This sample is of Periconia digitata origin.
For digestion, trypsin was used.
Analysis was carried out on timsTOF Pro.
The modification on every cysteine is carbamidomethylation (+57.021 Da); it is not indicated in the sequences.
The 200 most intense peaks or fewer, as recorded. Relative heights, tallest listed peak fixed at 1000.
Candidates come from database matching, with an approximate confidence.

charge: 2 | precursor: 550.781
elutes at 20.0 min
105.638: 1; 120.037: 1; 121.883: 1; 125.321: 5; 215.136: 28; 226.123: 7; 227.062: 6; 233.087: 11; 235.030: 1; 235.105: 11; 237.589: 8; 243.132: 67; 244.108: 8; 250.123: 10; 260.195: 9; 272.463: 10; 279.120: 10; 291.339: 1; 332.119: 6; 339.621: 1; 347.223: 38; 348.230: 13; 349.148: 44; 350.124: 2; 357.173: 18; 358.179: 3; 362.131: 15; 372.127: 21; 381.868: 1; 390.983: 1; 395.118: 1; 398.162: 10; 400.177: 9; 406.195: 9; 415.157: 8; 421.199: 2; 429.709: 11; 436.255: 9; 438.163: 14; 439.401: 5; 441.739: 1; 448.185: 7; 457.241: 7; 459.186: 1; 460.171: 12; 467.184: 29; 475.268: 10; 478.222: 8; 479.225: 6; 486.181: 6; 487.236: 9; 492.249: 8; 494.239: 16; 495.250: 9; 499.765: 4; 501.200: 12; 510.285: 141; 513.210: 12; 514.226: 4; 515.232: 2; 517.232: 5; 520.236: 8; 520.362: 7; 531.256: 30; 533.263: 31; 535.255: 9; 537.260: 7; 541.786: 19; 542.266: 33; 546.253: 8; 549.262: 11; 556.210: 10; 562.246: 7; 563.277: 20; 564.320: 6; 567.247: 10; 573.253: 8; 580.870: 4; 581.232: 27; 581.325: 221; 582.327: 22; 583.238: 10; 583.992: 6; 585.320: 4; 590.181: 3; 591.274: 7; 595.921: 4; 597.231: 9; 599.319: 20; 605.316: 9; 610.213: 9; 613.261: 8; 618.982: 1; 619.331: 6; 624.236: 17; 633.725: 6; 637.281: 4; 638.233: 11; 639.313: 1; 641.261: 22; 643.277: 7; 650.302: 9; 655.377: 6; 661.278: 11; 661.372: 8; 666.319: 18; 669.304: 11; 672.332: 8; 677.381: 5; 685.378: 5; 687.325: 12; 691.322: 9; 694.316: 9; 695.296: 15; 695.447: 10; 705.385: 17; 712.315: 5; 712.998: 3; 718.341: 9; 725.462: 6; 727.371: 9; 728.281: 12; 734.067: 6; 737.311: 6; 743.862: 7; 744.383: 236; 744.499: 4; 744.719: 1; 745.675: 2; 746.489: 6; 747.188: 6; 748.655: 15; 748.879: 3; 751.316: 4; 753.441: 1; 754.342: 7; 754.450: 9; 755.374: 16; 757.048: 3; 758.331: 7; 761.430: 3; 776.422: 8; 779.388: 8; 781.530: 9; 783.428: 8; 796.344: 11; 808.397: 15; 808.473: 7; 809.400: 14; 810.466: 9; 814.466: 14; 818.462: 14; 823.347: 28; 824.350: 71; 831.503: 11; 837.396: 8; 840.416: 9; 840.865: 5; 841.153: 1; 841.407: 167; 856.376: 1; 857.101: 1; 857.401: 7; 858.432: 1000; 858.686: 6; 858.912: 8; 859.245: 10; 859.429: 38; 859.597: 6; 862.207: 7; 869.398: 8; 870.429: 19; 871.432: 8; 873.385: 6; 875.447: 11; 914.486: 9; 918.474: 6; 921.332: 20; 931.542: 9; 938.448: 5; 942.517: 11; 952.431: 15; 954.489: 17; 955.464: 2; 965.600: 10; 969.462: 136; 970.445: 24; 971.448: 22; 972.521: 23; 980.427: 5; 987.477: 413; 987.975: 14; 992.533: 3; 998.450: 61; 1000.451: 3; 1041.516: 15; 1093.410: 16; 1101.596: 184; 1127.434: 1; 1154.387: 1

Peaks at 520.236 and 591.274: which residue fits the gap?
Here the gap is 71.038, a match for alanine (A) with its residue mass of 71.037.

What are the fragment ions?
y7 858.432
y8 987.477
y6 744.383
y5 581.325
y7-NH3 841.407
y4 510.285
y8-H2O 969.462
b7-NH3 824.350
b2 243.132
NYA internal 349.148
y3 347.223
prec-NH3(2+) 542.266
b7-H2O 823.347
a2 215.136
y8-NH3 970.445
y8-NH3 M+1 971.448
y5 M+1 582.327
a5 563.277
prec-H2O(2+) 541.786
b3 357.173
y8(2+) 494.239
y3 M+1 348.230
YA internal 235.105
y7-H2O 840.416
y6-NH3 727.371
y2 260.195
b5-H2O 573.253
b4 520.236
b6 754.342
b5 591.274
b6-NH3 737.311
b3 M+1 358.179
y7-NH3(2+) 421.199

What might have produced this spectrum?
LENYAYSLK
Posterior probability: 0.99
Runners-up: none in contention